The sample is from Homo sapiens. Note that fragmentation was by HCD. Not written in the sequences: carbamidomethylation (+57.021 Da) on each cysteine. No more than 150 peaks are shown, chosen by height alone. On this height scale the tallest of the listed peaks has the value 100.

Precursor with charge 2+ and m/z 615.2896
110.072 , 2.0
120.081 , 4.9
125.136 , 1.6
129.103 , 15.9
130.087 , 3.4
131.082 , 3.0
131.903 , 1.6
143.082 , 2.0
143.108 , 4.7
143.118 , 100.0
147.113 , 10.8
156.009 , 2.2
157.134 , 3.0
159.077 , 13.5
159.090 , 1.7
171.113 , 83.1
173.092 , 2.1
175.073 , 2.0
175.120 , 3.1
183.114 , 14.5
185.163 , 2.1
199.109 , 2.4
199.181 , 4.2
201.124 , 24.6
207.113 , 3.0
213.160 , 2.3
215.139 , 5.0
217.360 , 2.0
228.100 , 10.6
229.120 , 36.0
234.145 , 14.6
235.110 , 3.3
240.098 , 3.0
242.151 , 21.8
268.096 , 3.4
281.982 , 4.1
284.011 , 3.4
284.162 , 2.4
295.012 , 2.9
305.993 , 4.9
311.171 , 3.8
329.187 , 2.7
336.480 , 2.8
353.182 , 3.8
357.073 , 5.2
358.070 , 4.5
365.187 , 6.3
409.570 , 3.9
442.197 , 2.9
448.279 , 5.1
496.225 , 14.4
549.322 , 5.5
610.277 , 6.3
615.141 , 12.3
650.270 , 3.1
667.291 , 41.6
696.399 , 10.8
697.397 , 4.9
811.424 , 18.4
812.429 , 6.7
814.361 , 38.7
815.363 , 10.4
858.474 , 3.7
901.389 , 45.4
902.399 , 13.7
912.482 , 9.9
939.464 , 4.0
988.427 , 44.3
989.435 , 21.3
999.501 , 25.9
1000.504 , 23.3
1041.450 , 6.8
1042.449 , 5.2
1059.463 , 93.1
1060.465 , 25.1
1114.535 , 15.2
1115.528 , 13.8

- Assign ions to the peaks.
  120.081 F immonium | 129.103 y(1)-H2O | 130.087 y(1)-NH3 | 131.082 internal AS-CO | 143.118 a(2) | 147.113 y(1) | 159.077 internal AS | 171.113 b(2) | 175.073 internal SS | 207.113 internal SF-CO | 234.145 y(2) | 235.110 internal SF | 242.151 b(3) | 311.171 b(4)-H2O | 329.187 b(4) | 365.187 y(3) | 442.197 y(8)-H2O(2+) | 496.225 y(4) | 610.277 y(5) | 650.270 y(6)-NH3 | 667.291 y(6) | 814.361 y(7) | 815.363 y(7) iso1 | 901.389 y(8) | 902.399 y(8) iso1 | 988.427 y(9) | 989.435 y(9) iso1 | 1041.450 y(10)-H2O | 1042.449 y(10)-H2O iso1 | 1059.463 y(10) | 1060.465 y(10) iso1

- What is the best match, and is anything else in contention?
  AVASSFGNMMSK
How sure: 0.99

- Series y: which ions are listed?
  y1, y2, y3, y4, y5, y6, y7, y8, y9 and y10.

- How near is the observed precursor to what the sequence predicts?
  The theoretical m/z is 615.2863, which gives an error of +5.4 ppm.

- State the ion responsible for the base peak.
  Peak m/z 143.118 -> a(2): the first 2 residues (AV), charge 1+, minus CO.

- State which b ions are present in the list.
  b2, b3 and b4.